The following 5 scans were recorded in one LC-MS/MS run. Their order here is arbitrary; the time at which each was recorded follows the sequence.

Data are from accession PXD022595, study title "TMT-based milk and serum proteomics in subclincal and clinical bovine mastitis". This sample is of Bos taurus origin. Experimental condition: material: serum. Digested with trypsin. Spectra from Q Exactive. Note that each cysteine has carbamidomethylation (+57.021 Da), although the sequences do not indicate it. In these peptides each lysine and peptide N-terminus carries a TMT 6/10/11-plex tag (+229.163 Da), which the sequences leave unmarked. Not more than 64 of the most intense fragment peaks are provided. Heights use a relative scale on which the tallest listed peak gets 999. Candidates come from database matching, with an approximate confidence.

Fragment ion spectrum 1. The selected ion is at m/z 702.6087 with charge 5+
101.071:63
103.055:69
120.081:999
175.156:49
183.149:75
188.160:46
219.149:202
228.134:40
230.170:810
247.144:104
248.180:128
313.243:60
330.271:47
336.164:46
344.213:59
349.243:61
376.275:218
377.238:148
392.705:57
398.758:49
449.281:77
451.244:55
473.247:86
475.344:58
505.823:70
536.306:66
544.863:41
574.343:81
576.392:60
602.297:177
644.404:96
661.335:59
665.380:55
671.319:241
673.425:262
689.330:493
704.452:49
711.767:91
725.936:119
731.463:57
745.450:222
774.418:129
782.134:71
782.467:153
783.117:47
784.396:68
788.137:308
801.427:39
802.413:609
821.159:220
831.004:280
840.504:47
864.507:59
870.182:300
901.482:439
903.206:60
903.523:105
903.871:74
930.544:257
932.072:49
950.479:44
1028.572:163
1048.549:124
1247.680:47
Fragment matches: {"y1 +K": 376.275, "y2 +V": 475.344, "y3 +T": 576.392, "y4 +Q": 704.452, "y6 +PE": 930.544, "y7++ +K": 644.404, "y8++ +Y": 725.936, "y10++ +PI": 831.004, "y11+++ +K": 673.425, "y12+++ +D": 711.767, "y13+++ +T": 745.450, "y14+++ +Q": 788.137, "y15+++ +V": 821.159, "y16+++ +F": 870.182, "y17+++ +V": 903.206, "b1 +N": 344.213, "b3 +EE": 602.297, "b4 +S": 689.330, "b5 +L": 802.413, "b6 +V": 901.482, "b7 +F": 1048.549, "b4-H2O": 671.319, "b5-H2O": 784.396, "a4": 661.335, "a5": 774.418, "internal VF-CO": 219.149, "internal VQ": 228.134, "internal VF": 247.144, "internal TDK": 574.343, "internal KPIY": 731.463, "imm Q": 101.071, "imm F": 120.081, "tag ion": 230.170}
Rank 1: NEESLVFVQTDKPIYKPEQTVK
Posterior probability: 0.99
RT: 76.7 min

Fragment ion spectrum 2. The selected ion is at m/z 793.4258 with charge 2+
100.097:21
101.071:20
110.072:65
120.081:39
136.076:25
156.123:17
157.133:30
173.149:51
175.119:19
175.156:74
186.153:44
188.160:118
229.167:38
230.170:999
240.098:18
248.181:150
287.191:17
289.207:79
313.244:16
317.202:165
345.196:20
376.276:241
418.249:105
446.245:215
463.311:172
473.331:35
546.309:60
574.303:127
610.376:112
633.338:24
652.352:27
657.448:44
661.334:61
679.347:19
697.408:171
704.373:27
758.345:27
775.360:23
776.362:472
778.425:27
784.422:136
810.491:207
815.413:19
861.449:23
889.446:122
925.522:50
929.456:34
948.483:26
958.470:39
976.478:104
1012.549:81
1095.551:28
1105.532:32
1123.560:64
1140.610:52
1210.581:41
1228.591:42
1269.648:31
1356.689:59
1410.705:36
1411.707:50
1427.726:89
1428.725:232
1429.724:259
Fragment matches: {"y1 +K": 376.276, "y2 +S": 463.311, "y3 +F": 610.376, "y4 +S": 697.408, "y5 +L": 810.491, "y6 +D": 925.522, "y7 +S": 1012.549, "y8 +Q": 1140.610, "y9 +E": 1269.648, "b1 +S": 317.202, "b2 +E": 446.245, "b3 +Q": 574.303, "b4 +S": 661.334, "b5 +D": 776.362, "b6 +L": 889.446, "b7 +S": 976.478, "b9 +FS": 1210.581, "b5-H2O": 758.345, "b7-H2O": 958.470, "b8-H2O": 1105.532, "a1": 289.207, "a2": 418.249, "a3": 546.309, "a4": 633.338, "a6": 861.449, "a7": 948.483, "parent-H2O++": 784.422, "imm Q": 101.071, "imm F": 120.081, "tag ion": 230.170}
Rank 1: SEQSDLSFSK
Posterior probability: 0.99
RT: 65.5 min

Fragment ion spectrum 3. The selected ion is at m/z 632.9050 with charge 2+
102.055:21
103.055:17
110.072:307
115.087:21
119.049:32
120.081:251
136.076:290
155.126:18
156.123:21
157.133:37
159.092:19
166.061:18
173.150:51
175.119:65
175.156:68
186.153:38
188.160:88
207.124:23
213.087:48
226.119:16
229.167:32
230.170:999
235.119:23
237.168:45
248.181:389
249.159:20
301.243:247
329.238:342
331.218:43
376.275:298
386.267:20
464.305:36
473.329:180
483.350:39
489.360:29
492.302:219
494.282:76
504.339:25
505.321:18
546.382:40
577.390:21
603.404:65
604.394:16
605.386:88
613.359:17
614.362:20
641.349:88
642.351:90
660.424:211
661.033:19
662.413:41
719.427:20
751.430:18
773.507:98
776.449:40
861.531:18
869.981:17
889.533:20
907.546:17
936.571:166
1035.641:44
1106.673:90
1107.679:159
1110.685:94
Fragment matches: {"y1 +K": 376.275, "y2 +L": 489.360, "y3 +G": 546.382, "y4 +G": 603.404, "y5 +G": 660.424, "y6 +L": 773.507, "y7 +Y": 936.571, "b1 +V": 329.238, "b2 +Y": 492.302, "b3 +L": 605.386, "b4 +G": 662.413, "b5 +G": 719.427, "b6 +G": 776.449, "b7 +L": 889.533, "a1": 301.243, "a2": 464.305, "a3": 577.390, "imm Y": 136.076, "tag ion": 230.170}
Rank 1: VYLGGGLK
Posterior probability: 0.99
RT: 73.3 min

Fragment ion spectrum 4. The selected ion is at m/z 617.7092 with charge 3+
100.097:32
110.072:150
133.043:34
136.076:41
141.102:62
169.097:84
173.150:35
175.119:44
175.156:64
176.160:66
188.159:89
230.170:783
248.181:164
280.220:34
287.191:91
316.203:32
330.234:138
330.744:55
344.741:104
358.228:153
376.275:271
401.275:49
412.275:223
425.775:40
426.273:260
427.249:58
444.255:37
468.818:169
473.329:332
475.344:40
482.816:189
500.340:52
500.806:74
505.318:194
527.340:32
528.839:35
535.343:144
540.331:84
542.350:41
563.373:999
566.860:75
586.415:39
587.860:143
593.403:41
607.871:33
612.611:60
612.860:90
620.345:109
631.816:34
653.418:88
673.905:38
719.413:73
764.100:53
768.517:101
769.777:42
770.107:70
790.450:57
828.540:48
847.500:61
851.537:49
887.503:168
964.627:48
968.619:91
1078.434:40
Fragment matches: {"y1 +K": 376.275, "y2 +E": 505.318, "y3 +D": 620.345, "y4 +V": 719.413, "y5 +A": 790.450, "y6 +P": 887.503, "y6++": 444.255, "b2++ +KT": 344.741, "b3 +Y": 851.537, "b3++": 426.273, "b4 +L": 964.627, "b4++": 482.816, "b6++ +PA": 566.860, "b8++ +VD": 673.905, "imm Y": 136.076, "tag ion": 230.170}
Rank 1: KTYLPAVDEK
Posterior probability: 0.99
RT: 65.2 min

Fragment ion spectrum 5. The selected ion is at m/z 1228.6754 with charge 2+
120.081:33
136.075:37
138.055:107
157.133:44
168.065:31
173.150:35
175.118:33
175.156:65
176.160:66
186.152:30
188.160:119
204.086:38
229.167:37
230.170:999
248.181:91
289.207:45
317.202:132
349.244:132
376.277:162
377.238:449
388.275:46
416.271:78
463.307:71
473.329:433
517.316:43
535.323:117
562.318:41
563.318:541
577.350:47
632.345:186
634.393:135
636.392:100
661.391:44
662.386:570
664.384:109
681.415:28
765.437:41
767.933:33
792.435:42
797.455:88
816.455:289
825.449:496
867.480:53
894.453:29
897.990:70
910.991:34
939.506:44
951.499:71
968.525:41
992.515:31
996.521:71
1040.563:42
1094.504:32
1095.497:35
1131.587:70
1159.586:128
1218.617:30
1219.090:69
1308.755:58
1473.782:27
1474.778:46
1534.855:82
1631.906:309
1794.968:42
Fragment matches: {"y1 +K": 376.277, "y2 +P": 473.329, "y3 +Y": 636.392, "y4 +E": 765.437, "y6 +GE": 951.499, "y7 +K": 1308.755, "y9 +PE": 1534.855, "y9++": 767.933, "y10 +P": 1631.906, "y10++": 816.455, "y11 +Y": 1794.968, "y11++": 897.990, "y13++ +WV": 1040.563, "b1 +F": 377.238, "b2 +W": 563.318, "b3 +V": 662.386, "b4 +Y": 825.449, "b11++": 910.991, "b12++ +Y": 992.515, "a1": 349.244, "a2": 535.323, "a3": 634.393, "a4": 797.455, "internal PPEK": 681.415, "internal PPEKGE": 867.480, "imm F": 120.081, "imm Y": 136.075, "tag ion": 230.170}
Rank 1: FWVYPPEKGEEYPK
Posterior probability: 0.99
Looks chimeric with: SVTDCTSNFCLFQSNSK/2 at m/z 1227.10, with b2 416.271, y2 463.307, b3 517.316, y3 577.350, b4 632.345, y4 664.384, y6 939.506, b8 1094.504
RT: 82.7 min